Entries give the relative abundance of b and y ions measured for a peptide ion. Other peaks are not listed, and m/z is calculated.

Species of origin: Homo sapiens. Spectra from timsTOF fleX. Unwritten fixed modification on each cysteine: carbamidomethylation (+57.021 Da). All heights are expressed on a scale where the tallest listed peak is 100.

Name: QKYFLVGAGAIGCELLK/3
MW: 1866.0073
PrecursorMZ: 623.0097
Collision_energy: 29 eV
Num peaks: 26
373.281 10 y3
416.733 40 y7++
418.737 24 b7++
420.224 24 b3
454.255 30 b8++
480.763 20 y9++
482.766 59 b9++
518.285 40 b10++
544.792 23 y11++
567.293 35 b4
574.827 28 b11++
594.326 19 y12++
662.354 32 y5
680.377 24 b5
719.376 100 y6
747.874 23 b14++
779.445 19 b6
832.460 37 y7
836.466 68 b7
903.497 22 y8
907.504 15 b8
960.518 26 y9
964.525 10 b9
1031.555 27 y10
1035.562 27 b10
1088.577 14 y11

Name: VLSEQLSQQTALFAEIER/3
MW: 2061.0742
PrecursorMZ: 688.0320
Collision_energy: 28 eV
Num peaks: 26
304.162 18 y2
382.701 17 y6++
417.246 5 y3
439.243 30 y7++
474.761 20 y8++
546.288 11 y4
557.293 19 b5
589.314 21 y10++
617.325 47 y5
670.377 19 b6
696.859 22 y12++
753.402 14 y13++
757.409 16 b7
764.394 100 y6
817.431 29 y14++
877.478 34 y7
885.468 20 b8
925.468 10 y16++
948.515 18 y8
982.010 17 y17++
1013.526 11 b9
1049.563 25 y9
1114.574 3 b10
1185.611 11 b11
1298.695 13 b12
1516.801 2 b14

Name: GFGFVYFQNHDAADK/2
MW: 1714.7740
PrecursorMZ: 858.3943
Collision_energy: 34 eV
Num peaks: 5
656.300 64 y6
898.401 100 y8
1208.533 64 y10
1454.649 14 b13
1511.691 38 y13

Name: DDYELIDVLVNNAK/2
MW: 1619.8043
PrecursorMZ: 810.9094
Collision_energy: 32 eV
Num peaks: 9
523.167 64 b4
545.304 30 y5
636.251 15 b5
658.388 74 y6
749.335 56 b6
757.457 57 y7
872.484 100 y8
963.431 52 b8
985.568 47 y9